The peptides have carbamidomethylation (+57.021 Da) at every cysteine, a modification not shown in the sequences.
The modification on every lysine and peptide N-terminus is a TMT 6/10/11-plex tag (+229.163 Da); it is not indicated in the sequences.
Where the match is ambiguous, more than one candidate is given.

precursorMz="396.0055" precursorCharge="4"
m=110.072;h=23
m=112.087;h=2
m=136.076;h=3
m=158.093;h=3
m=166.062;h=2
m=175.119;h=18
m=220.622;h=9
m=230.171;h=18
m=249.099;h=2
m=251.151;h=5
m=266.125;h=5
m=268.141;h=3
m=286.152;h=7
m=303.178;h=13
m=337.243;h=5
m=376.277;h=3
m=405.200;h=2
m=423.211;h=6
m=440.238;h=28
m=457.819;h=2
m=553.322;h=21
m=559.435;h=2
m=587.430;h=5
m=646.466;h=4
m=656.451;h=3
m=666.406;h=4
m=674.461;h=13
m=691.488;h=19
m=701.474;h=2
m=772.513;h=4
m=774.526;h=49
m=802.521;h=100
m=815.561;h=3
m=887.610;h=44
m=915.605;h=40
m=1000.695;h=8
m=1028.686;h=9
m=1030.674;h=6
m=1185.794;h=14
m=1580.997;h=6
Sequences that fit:
- KSQLIIHQR (confidence 50%)
- KSQLLLHQR (confidence 50%)
Ions assigned for the first candidate: imm. H = 110.072; imm. R-NH3 = 112.087; y1-NH3 = 158.093; y1 = 175.119; y3++ = 220.622; cleaved tag = 230.171; int IH = 251.151; int HQ = 266.125; y2-NH3 = 286.152; y2 = 303.178; y3-NH3 = 423.211; y3 = 440.238; y4 = 553.322; a1 = 559.435; b1 = 587.430; a2 = 646.466; b2-H2O = 656.451; y5 = 666.406; b2 = 674.461; a3 = 774.526; b3 = 802.521; a4 = 887.610; b4 = 915.605; a5 = 1000.695; b5 = 1028.686; precursor = 1580.997

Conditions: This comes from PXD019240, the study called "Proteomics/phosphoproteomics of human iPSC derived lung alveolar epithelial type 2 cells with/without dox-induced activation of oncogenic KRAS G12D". Sample from Homo sapiens. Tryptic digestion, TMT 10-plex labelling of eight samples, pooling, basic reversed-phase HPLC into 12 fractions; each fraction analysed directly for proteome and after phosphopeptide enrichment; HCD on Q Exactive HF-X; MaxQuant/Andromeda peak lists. Conditions of this sample: strain: iPSC line with NKX2-1 GFP and SFTPC tdTomato reporters; material: iPSC-derived alveolar epithelial type 2 cells; genotype: doxycycline-inducible KRAS G12D in AAVS1; extract: whole proteome; tmt mix: doxycycline vs vehicle. Digested with trypsin. Acquisition was done on Q Exactive HF-X. Peaks come from MaxQuant's processed lists, in which most multiply charged fragments are given as 1+.